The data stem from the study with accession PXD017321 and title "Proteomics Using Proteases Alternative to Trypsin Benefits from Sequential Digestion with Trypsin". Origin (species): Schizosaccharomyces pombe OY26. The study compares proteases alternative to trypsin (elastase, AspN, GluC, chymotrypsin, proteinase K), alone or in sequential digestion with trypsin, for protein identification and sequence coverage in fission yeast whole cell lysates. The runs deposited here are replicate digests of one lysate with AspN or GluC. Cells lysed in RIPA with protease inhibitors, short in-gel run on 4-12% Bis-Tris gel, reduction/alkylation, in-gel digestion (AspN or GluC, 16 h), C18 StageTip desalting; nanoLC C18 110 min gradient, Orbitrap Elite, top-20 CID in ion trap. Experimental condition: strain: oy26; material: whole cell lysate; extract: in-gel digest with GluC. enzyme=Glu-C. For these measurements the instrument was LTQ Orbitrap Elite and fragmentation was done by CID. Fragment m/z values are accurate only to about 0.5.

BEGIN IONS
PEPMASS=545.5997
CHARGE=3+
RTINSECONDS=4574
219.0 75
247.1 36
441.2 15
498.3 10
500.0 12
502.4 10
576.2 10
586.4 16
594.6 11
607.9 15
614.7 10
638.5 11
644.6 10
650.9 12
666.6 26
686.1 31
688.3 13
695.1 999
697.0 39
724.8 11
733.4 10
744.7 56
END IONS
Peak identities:
666.6,y13++
695.1,y14++
247.1,b2
219.0,a2
Putative peptide: FVGGSDILASMHKSGE
P(correct): 0.90
Mods: none
Formula: C70H111N19O24S
Precursor error: +0.2 ppm
Share of listed intensity explained: 79%
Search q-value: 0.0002
From protein: Monothiol glutaredoxin-5, mitochondrial (grx5, Q9HDW8)
Organism: Schizosaccharomyces pombe
Observed mass: 1633.777 Da
Stretches of unproven order: F1-V2, G4-E16